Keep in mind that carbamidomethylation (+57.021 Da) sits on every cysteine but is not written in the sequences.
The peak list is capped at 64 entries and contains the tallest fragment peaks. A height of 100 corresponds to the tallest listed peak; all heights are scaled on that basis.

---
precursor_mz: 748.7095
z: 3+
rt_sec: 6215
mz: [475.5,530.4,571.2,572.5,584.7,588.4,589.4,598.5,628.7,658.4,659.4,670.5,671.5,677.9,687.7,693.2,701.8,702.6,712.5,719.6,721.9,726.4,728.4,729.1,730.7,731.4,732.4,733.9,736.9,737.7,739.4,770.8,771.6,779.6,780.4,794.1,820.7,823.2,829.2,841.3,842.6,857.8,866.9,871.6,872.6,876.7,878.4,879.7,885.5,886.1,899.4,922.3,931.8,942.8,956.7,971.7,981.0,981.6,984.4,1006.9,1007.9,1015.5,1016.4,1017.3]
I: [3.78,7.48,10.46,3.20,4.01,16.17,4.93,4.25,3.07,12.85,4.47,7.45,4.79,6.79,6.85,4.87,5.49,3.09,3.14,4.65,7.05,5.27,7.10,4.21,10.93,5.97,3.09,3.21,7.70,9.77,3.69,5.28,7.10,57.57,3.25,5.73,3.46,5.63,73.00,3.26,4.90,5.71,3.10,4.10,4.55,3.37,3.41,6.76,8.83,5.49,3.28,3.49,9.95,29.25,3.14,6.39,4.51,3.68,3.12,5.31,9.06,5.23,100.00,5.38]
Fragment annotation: y4+ 530.4; y5+ +Q 658.4; y6+ +I 771.6; y7+ +A 842.6; y13++ 730.7; y14++ +P 779.6; b9+ 871.6; b15++ 737.7; b18++ +IQF 931.8; b7-NH3+ 670.5; y5+ M+1 659.4
Shortlist: {"TLTGINSPSGDTEEAIQFVEK(+8)": "firm"}
Chemical formula: C90[13C]6H154N22[15N]2O37
Intensity explained: 23%
Bonds covered: 8 of 20
Species: Staphylococcus aureus
Observed mass: 2243.107 Da

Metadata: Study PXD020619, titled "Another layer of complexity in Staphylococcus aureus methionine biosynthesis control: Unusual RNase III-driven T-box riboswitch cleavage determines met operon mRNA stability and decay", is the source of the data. Taxonomy: Staphylococcus aureus subsp. aureus str. Newman. For digestion, trypsin was used. The data were collected using CID fragmentation. Expect fragment mass errors of up to 0.5 m/z.